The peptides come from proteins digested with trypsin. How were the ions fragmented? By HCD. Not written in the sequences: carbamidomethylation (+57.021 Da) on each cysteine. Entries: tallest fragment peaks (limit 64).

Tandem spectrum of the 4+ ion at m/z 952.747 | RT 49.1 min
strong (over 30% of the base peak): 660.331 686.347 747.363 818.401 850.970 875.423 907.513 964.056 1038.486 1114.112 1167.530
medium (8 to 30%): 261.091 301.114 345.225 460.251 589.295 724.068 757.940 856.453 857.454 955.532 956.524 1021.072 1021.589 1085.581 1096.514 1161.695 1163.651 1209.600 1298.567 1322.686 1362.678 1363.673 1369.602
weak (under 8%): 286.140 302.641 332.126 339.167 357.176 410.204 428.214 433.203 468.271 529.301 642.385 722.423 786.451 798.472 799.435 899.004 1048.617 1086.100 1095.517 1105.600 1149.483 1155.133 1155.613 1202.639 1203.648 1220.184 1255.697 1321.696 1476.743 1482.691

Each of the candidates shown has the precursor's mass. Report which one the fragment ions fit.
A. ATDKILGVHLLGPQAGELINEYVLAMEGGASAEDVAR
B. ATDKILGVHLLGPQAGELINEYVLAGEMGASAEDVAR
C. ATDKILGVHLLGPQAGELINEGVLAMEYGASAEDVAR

Answer: C
How many b and y ions match? 22 for A, 22 for B and 30 for C.

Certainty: 0.99
What each peak is: y3 345.225, y4 460.251, y5 589.295, y6 660.331, y7 747.363, y8 818.401, y9 875.423, y10 1038.486, y11 1167.530, y12 1298.567, y13 1369.602, y14 1482.691, b5 529.301, b6 642.385, b8 798.472, b9++ 468.271, b10 1048.617, b11 1161.695, b14++ 722.423, b15++ 757.940, b16++ 786.451, b17++ 850.970, b18++ 907.513, b19++ 964.056, b20++ 1021.072, b21+++ 724.068, b22++ 1114.112, b23++ 1163.651, b24++ 1220.184, b25++ 1255.697, b18-NH3++ 899.004, b22-NH3++ 1105.600, b23-NH3++ 1155.133, int ME 261.091, int EGV 286.140, int NEG 301.114, int AME 332.126, int INE-H2O 339.167, int INE 357.176
Looks chimeric with: VFEDRDVSFLIGDFEEVGLPEGLDR, charge 3, m/z 951.80; its peaks: y6 686.347, y7 799.435, y8 856.453, b9 1095.517